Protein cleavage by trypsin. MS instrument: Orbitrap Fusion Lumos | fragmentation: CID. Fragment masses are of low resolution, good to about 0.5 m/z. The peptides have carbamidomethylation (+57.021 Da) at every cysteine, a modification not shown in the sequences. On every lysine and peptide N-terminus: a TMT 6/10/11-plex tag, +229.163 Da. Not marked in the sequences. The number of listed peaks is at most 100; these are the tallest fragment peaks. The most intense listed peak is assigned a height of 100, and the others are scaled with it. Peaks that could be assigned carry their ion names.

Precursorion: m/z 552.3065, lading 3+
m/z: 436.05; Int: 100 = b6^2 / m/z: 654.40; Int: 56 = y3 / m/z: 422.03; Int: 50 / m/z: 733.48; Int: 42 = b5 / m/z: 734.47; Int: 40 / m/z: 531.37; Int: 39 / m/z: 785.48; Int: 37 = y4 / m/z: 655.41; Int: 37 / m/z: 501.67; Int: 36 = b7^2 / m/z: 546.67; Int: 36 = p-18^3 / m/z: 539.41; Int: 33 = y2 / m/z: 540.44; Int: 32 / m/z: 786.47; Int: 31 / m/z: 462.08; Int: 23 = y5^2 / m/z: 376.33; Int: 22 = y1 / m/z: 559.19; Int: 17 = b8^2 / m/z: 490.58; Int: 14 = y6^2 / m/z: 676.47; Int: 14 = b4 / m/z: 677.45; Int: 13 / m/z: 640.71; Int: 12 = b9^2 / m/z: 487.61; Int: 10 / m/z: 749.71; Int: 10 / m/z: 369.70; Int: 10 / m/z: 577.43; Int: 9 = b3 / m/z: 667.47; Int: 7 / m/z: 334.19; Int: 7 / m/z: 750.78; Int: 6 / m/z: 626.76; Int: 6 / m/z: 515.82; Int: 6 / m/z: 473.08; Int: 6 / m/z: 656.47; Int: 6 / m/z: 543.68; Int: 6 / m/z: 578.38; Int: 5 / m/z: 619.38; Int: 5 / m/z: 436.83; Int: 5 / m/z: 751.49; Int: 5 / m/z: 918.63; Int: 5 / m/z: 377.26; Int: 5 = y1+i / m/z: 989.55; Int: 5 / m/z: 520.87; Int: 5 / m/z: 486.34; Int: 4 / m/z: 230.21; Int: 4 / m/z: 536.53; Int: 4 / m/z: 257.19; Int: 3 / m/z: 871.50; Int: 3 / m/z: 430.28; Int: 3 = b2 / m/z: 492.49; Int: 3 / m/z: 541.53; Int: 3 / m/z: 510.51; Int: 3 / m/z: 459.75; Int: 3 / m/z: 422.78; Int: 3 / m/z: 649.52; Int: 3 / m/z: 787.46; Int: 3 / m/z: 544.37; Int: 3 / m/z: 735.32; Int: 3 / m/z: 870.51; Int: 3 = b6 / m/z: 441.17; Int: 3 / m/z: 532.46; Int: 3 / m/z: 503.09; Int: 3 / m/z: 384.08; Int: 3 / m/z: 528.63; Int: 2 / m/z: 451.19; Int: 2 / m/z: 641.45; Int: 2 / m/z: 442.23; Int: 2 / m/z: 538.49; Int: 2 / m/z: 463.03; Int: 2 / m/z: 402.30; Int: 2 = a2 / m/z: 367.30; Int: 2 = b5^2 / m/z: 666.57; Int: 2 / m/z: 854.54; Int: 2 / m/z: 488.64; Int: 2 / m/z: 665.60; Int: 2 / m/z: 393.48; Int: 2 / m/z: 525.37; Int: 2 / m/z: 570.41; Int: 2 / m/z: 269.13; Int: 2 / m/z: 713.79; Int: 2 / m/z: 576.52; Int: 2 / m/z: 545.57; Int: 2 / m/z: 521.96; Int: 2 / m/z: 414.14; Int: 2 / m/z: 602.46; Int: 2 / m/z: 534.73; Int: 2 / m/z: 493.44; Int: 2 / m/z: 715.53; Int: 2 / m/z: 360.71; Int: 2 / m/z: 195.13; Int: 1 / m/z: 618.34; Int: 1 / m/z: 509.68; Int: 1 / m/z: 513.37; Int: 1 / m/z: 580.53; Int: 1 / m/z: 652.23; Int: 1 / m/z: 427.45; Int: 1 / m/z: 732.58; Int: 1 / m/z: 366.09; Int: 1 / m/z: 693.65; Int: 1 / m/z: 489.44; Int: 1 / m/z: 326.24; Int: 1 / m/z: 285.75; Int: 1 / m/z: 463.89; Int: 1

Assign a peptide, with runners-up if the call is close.
SLFVGHMDYK
P(correct): 99%